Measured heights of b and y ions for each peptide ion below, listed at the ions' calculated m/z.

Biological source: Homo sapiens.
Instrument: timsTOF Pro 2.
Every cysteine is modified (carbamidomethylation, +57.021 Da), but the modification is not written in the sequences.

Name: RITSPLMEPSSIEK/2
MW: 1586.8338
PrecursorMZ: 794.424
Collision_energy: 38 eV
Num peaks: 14
276.155 17 y2+
389.239 33 y3+
458.272 41 b4+
476.271 49 y4+
563.304 39 y5+
660.356 100 y6+
668.409 36 b6+
789.399 52 y7+
799.449 32 b7+
928.492 54 b8+
1112.577 29 b10+
1130.576 46 y10+
1199.609 25 b11+
1312.693 33 b12+

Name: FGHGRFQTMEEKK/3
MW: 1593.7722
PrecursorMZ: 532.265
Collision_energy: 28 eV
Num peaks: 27
275.208 48 y2+
278.143 44 b5++
332.670 49 y5++
342.156 52 b3+
399.178 25 b4+
404.250 45 y3+
415.706 58 b7++
447.223 11 y7++
466.230 51 b8++
531.751 53 b9++
533.293 16 y4+
596.272 55 b10++
598.808 50 y9++
627.319 100 y10++
660.793 52 b11++
664.333 10 y5+
695.848 44 y11++
702.347 41 b6+
724.359 54 y12++
724.841 19 b12++
765.381 37 y6+
830.406 29 b7+
931.453 22 b8+
1040.508 16 y8+
1062.494 27 b9+
1191.536 28 b10+
1320.579 11 b11+

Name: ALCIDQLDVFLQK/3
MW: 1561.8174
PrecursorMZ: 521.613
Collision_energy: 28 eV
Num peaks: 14
275.171 62 y2+
345.159 72 b3+
388.255 67 y3+
458.243 75 b4+
535.324 100 y4+
573.270 78 b5+
634.392 85 y5+
689.855 94 y11++
701.329 58 b6+
749.419 94 y6+
814.413 69 b7+
929.440 48 b8+
990.562 37 y8+
1105.589 19 y9+

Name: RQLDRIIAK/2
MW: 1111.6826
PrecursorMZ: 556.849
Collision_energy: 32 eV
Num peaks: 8
218.150 90 y2+
398.251 82 b3+
444.318 58 y4+
513.278 100 b4+
600.419 92 y5+
715.446 88 y6+
828.530 58 y7+
956.589 86 y8+

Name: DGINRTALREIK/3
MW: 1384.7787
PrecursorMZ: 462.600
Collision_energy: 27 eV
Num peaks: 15
260.197 14 y2+
389.239 44 y3+
493.809 52 y8++
499.281 72 b9++
545.341 80 y4+
550.830 62 y9++
556.284 7 b5+
563.802 69 b10++
607.372 64 y10++
620.344 44 b11++
635.883 100 y11++
658.425 69 y5+
729.462 36 y6+
830.509 36 y7+
1126.596 48 b10+

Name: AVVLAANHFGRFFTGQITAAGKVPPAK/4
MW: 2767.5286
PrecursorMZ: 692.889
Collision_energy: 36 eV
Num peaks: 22
270.181 100 b3+
315.203 85 y3+
383.265 64 b4+
412.255 81 y4+
419.761 84 y9++
470.285 76 y10++
639.382 63 b7+
696.440 45 y7+
743.425 61 y15++
767.477 53 y8+
838.515 59 y9+
858.952 61 b16++
915.494 94 b17++
923.510 61 b9+
923.520 41 y18++
939.562 47 y10+
980.531 10 b10+
1037.055 37 b20++
1052.646 36 y11+
1065.566 73 b21++
1065.584 73 y20++
1237.726 52 y13+

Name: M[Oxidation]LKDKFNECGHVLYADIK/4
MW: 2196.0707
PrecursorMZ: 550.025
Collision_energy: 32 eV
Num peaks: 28
260.197 30 y2+
261.127 36 b2+
389.222 24 b3+
390.210 35 b6++
446.261 45 y4+
479.771 32 y8++
504.249 27 b4+
508.282 28 y9++
511.752 21 b8++
588.298 29 y10++
591.768 31 b9++
609.324 6 y5+
620.278 31 b10++
632.344 28 b5+
652.819 20 y11++
688.808 100 b11++
722.408 54 y6+
738.342 38 b12++
779.412 21 b6+
794.884 55 b13++
821.477 35 y7+
911.934 16 b15++
958.536 15 y8+
969.448 14 b16++
1015.557 12 y9+
1175.588 7 y10+
1182.528 13 b9+
1239.550 34 b10+

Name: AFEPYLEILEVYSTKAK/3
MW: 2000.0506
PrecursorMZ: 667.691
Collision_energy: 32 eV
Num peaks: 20
348.155 42 b3+
447.293 69 y4+
534.325 46 y5+
640.858 49 y11++
697.388 36 y6+
697.401 51 y12++
721.356 45 b6+
778.932 54 y13++
796.456 36 y7+
827.459 76 y14++
891.980 55 y15++
892.461 100 b15++
925.499 41 y8+
927.980 63 b16++
965.514 33 y16++
1038.583 78 y9+
1076.566 81 b9+
1151.667 46 y10+
1280.710 42 y11+
1556.857 39 y13+

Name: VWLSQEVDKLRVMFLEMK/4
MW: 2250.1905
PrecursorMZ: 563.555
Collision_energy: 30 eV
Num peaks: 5
278.153 84 y2+
754.920 45 y12++
819.441 22 y13++
883.471 36 y14++
926.987 100 y15++

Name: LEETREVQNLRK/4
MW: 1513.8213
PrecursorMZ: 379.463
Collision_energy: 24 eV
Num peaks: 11
303.214 71 y2+
379.688 100 b6++
416.298 35 y3+
493.251 29 b8++
521.809 86 y8++
530.341 69 y4+
572.333 59 y9++
636.855 64 y10++
658.399 71 y5+
758.368 37 b6+
886.510 84 y7+

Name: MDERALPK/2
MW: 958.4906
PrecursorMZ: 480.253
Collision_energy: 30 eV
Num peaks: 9
244.166 49 y2+
247.075 16 b2+
532.218 19 b4+
584.388 5 y5+
603.255 70 b5+
713.430 19 y6+
716.340 100 b6+
813.392 11 b7+
828.457 70 y7+